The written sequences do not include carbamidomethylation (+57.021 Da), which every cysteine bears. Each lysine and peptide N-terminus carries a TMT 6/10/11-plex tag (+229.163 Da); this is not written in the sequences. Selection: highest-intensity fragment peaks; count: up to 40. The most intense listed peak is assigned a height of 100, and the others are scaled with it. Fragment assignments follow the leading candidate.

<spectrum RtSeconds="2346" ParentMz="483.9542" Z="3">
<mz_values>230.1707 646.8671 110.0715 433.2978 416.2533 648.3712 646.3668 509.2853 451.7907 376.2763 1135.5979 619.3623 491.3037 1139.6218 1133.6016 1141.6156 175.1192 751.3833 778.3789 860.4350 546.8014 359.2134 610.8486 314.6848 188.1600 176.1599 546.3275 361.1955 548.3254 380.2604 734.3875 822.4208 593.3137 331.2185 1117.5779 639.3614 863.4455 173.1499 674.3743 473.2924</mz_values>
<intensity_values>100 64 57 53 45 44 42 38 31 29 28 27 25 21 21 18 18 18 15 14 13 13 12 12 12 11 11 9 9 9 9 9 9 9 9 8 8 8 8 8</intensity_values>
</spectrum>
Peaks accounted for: 376.2763: y1 +K | 433.2978: y2 +G | 548.3254: y3 +D | 619.3623: y4 +A | 734.3875: y5 +D | 546.3275: y6^2+ +K | 359.2134: b1 +E | 416.2533: b3^2+ +KD | 509.2853: b5^2+ +AD | 331.2185: a1 | 230.1707: whole tag
Hits:
1. EKDADGK, probability 0.99
Formula: C54[13C]12H111N12[15N]3O20 | Share of listed intensity explained: 38% | Backbone bonds with an ion: 6 of 6 | Protein: Polyadenylate-binding protein, cytoplasmic and nuclear (PAB1, P04147) | Position in protein: 251-257 | Species: Saccharomyces cerevisiae | Cleavage: one end was not made by the enzyme

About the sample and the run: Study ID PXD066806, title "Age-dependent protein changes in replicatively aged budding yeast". Species: Saccharomyces cerevisiae. enzyme=trypsin. Data were collected on Q Exactive.